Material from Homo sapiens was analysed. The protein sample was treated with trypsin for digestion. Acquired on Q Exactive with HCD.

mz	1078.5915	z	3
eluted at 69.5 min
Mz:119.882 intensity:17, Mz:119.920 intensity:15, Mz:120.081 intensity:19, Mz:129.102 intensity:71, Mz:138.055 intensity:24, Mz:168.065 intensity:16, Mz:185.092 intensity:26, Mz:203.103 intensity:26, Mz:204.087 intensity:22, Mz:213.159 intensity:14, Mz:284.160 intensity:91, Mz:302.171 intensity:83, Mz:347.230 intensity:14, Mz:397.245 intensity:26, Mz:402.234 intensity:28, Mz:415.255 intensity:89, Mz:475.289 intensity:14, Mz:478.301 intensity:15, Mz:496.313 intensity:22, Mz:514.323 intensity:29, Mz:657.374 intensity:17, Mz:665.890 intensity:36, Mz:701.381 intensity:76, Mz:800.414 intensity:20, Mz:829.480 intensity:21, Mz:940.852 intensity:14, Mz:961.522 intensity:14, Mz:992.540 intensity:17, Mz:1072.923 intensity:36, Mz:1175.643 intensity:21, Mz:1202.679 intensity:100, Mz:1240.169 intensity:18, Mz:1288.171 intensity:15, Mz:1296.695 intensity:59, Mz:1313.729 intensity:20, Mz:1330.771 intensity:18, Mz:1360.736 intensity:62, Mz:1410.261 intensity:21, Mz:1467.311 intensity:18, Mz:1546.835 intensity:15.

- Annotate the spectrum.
  1202.679: y10, 284.160: b3-18, 415.255: b4, 302.171: b3, 701.381: y6, 129.102: y1-18, 1360.736: y23^2, 1072.923: parent-17^3, 665.890: y11^2, 514.323: b5, 397.245: b4-18, 185.092: b2-18, 203.103: b2, 496.313: b5-18, 829.480: y7, 1410.261: y24^2, 1313.729: b12, 120.081: F immonium, 1330.771: y11, 657.374: b12^2, 992.540: y8, 1546.835: y13, 1288.171: y22-17^2, 475.289: y4, 347.230: y3, 213.159: internal-VL

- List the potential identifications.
  TTVLVKNEESLVFVQTDKPIYKPEQTVK, probability 99%